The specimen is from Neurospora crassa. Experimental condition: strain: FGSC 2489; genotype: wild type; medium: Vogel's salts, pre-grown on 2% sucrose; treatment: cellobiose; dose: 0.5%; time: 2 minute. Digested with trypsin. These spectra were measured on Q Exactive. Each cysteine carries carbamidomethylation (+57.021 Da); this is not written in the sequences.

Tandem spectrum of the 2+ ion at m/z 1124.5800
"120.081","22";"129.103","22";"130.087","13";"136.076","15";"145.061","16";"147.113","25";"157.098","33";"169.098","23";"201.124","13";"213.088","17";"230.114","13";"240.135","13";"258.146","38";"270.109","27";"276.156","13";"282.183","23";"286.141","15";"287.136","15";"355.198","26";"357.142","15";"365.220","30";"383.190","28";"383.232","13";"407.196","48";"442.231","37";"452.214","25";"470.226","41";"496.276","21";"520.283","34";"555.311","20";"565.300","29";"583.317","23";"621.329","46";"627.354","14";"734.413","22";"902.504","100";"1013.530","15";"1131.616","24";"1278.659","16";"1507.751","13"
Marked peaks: y1 at 147.11, y2 at 276.16, y3 at 407.20, y4 at 520.28, y5 at 621.33, y6 at 734.41, y8 at 902.50, y10 at 1131.62, b4 at 357.14, b5 at 470.23, y1-H2O at 129.10, y1-NH3 at 130.09, y2-H2O at 258.15, y9-NH3 at 1013.53, b5-H2O at 452.21, b6-H2O at 565.30, a2 at 157.10, a5 at 442.23, PA internal at 169.10, LS internal at 201.12, PN(+0.98) internal at 213.09, TQ internal at 230.11, PN(+0.98)G internal at 270.11, PAL internal at 282.18, N(+0.98)GL internal at 286.14, PALT internal at 383.23, PN(+0.98)GLL internal at 496.28, PALTLM internal at 627.35, F immonium at 120.08
First choice: SPN(+0.98)GLLSATQFTQPALTLMEK (fairly high)
Formula: C99H162N24O33S | Calculated monoisotopic mass: 2247.1457 Da | Mass error: -0.1 ppm | Matched intensity: 78% | Cleavages seen: 10 of 20 | Taxon: Neurospora crassa